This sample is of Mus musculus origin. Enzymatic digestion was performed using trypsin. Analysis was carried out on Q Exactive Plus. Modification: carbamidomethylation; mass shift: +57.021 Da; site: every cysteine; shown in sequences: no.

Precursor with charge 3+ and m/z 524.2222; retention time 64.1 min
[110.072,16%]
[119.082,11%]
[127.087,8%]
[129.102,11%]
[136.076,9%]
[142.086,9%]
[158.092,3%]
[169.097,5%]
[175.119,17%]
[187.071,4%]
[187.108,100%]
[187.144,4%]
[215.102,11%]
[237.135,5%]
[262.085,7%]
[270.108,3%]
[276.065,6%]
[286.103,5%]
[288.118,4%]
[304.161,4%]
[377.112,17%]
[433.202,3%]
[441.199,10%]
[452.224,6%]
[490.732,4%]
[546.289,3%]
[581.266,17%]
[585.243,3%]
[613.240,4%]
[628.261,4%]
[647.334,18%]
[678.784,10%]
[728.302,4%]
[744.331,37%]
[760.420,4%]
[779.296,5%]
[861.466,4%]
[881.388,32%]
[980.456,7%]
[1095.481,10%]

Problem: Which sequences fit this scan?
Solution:
  DVTCDVHYENYR - 0.99

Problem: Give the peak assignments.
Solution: 110.072 immonium H, 136.076 immonium Y, 158.092 y1-NH3, 175.119 y1, 187.108 a2, 215.102 b2, 237.135 int VH, 262.085 int TC, 276.065 int CD, 377.112 int TCD, 441.199 y6++, 452.224 y3, 490.732 y7++, 581.266 y4, 628.261 y9++, 678.784 y10++, 744.331 y5, 881.388 y6, 980.456 y7, 1095.481 y8

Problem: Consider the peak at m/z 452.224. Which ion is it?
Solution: The ion y3 gives the peak at m/z 452.224; it corresponds to the last 3 residues (NYR), charge 1+.

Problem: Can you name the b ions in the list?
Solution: b2.